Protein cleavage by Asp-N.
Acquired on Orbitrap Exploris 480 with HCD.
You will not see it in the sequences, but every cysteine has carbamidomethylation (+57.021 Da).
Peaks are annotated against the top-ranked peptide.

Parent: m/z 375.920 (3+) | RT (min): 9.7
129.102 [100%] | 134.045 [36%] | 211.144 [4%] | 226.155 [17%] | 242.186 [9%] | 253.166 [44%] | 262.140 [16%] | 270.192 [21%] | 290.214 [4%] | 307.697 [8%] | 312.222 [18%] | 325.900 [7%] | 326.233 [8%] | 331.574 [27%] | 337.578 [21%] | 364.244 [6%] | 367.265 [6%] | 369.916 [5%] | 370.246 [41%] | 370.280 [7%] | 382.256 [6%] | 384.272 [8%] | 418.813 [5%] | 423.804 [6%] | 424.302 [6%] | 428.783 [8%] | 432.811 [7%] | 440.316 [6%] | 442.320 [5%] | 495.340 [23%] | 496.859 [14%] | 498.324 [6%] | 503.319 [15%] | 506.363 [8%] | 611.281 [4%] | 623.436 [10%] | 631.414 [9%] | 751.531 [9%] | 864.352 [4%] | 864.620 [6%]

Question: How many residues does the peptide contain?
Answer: 9 residues long.

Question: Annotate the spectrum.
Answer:
134.045	y1
262.140	y2
503.319	y4
631.414	y5
428.783	y7^2
270.192	b2
495.340	b4
623.436	b5
312.222	b5^2
751.531	b6
864.620	b7
432.811	b7^2
496.859	b8^2
307.697	y5-NH3^2
498.324	y8-NH3^2
253.166	b2-NH3
367.265	b6-H2O^2
423.804	b7-H2O^2
424.302	b7-NH3^2
369.916	precursor-H2O^3
370.246	precursor-NH3^3
226.155	int. PK
242.186	int. KL
370.280	int. KKL
382.256	int. RPK

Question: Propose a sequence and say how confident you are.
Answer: LRPKKKLKD 0.99

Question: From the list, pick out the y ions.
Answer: y1, y2, y4, y5 and y7.

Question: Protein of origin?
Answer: Ubiquitin-ribosomal protein eL40 fusion protein (LOC113497311, A0A7E5VWF0), residues 121 to 129.

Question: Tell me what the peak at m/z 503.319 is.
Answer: The ion observed at m/z 503.319 is y4. It represents the last 4 residues (KLKD), charge 1+.